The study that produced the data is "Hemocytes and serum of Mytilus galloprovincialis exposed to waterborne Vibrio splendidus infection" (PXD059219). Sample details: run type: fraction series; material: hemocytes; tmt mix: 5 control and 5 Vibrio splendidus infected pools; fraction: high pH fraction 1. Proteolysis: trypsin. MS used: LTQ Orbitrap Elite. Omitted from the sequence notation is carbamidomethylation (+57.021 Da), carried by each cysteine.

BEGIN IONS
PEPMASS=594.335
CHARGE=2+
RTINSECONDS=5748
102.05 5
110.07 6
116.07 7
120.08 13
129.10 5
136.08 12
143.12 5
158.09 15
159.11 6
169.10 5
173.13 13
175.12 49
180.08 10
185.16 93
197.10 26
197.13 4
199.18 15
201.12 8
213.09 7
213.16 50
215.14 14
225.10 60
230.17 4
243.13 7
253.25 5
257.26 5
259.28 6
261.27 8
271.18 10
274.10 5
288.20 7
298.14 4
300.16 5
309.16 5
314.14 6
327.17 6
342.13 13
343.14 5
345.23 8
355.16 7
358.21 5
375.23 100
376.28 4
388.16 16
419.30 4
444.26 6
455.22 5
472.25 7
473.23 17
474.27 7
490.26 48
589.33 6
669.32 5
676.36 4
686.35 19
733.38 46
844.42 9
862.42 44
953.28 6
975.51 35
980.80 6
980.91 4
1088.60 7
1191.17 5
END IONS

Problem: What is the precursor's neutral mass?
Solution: Neutral mass: 1186.655 Da; formula: (m/z − 1.00728) × 2.

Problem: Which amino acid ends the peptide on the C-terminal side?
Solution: The residue is arginine (R).

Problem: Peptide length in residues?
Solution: 11 residues.

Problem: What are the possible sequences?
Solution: VLIEGSVN[+0.9840]SLR
Certainty: 99%
Could also be: none

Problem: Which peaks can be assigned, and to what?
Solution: y3 (375.23); a2 (185.16); b2 (213.16); y1 (175.12); y4 (490.26); y7 (733.38); y8 (862.42); y9 (975.51); y4-NH3 (473.23); y1-NH3 (158.09); int IE-CO (215.14); int SL-CO (173.13); y2-NH3 (271.18); y8-H2O (844.42); int SL (201.12); y2 (288.20); y10 (1088.60); int IE (243.13); y4-H2O (472.25); y5 (589.33); int EGS (274.10); imm E (102.05); y3-NH3 (358.21); int IEG (300.16); y6 (676.36)